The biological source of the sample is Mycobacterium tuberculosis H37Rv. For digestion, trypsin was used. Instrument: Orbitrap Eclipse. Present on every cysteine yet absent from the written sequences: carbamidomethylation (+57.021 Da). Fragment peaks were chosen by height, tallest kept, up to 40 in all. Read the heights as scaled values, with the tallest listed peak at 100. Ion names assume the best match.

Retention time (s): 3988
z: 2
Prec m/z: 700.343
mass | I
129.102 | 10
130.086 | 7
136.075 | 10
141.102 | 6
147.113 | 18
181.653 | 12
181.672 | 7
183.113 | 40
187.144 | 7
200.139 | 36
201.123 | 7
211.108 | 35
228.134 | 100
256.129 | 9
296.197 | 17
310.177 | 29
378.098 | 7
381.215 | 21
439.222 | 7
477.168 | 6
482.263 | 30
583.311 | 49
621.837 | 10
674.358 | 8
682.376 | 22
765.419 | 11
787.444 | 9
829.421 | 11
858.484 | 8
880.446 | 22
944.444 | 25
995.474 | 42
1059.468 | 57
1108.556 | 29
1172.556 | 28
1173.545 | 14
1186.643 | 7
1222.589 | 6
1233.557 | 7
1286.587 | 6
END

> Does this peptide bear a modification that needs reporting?
Yes, the peptide carries oxidation on M6.

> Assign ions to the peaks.
y1 +K 147.113
y2 +Y 310.177
y3 +A 381.215
y4 +T 482.263
y5 +T 583.311
y6 +V 682.376
y7 +M[Oxidation] 829.421
y8 +D 944.444
y9 +D 1059.468
y10 +L 1172.556
y11 +N 1286.587
b2 +LN 228.134
y1-H2O 129.102
y1-NH3 130.086
y7-CH4SO 765.419
y8-CH4SO 880.446
y9-CH4SO 995.474
y10-CH4SO 1108.556
b2-NH3 211.108
b4-NH3 439.222
a2 200.139
int(VT-H2O) 183.113
int(VT) 201.123
int(DDM[Oxidation]) 378.098
int(DDM[Oxidation]V) 477.168
immonium Y 136.075

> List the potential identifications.
LNLDDM[Oxidation]VTTAYK, 0.99

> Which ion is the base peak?
The peak at m/z 228.134 comes from b2, that is, the first 2 residues (LN), charge 1+.

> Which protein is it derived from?
Alcohol dehydrogenase B (adhB, P9WQC7), residues 336 to 347.

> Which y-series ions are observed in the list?
y1, y2, y3, y4, y5, y6, y7, y8, y9, y10 and y11.